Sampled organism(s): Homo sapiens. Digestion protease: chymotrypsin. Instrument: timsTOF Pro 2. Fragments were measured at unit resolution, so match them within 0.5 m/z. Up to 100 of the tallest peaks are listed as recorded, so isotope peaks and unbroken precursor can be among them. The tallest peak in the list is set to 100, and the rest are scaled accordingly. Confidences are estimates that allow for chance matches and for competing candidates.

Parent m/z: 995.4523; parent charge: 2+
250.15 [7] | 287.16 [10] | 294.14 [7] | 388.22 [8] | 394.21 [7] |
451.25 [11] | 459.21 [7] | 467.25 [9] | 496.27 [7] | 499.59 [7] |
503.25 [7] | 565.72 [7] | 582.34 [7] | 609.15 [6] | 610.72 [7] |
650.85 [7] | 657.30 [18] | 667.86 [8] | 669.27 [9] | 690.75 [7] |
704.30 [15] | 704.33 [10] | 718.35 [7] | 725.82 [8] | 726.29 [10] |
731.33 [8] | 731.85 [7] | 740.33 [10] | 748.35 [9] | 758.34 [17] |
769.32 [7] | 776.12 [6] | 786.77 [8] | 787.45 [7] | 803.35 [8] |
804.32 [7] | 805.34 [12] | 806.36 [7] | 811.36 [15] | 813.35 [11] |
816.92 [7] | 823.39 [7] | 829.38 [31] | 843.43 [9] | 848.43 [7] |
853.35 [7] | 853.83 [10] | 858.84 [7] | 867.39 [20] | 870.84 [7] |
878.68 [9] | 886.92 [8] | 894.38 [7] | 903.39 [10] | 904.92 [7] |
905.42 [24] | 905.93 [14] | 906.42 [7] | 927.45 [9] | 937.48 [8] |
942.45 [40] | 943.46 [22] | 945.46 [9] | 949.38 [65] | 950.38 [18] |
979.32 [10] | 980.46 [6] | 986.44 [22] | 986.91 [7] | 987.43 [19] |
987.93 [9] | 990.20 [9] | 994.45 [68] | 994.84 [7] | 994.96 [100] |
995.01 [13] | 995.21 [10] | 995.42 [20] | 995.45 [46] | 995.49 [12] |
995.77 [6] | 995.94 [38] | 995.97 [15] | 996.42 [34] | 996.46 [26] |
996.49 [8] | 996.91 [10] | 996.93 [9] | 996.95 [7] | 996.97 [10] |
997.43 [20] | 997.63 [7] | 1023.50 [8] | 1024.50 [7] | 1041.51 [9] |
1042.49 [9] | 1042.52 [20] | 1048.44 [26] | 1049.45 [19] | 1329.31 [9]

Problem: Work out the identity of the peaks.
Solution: 459.21 -> y3 | 704.30 -> y6 | 805.34 -> y7 | 949.38 -> y9 | 1048.44 -> y10 | 657.30 -> b6 | 758.34 -> b7 | 829.38 -> b8 | 942.45 -> b9 | 1041.51 -> b10 | 740.33 -> b7-H2O | 811.36 -> b8-H2O | 1023.50 -> b10-H2O | 986.44 -> prec-H2O²⁺ | 806.36 -> y7 iso1 | 943.46 -> b9 iso1 | 950.38 -> y9 iso1 | 1049.45 -> y10 iso1

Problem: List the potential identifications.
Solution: EAVDQNTAIVGSTTGSNYY, probability 99%

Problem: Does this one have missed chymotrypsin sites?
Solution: 1 left uncut: after Y18.

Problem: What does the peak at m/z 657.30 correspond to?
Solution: At m/z 657.30: b6, corresponding to the first 6 residues (EAVDQN), charge 1+.

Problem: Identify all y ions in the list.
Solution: y3, y6, y7, y9 and y10.

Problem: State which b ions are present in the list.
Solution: b6, b7, b8, b9 and b10.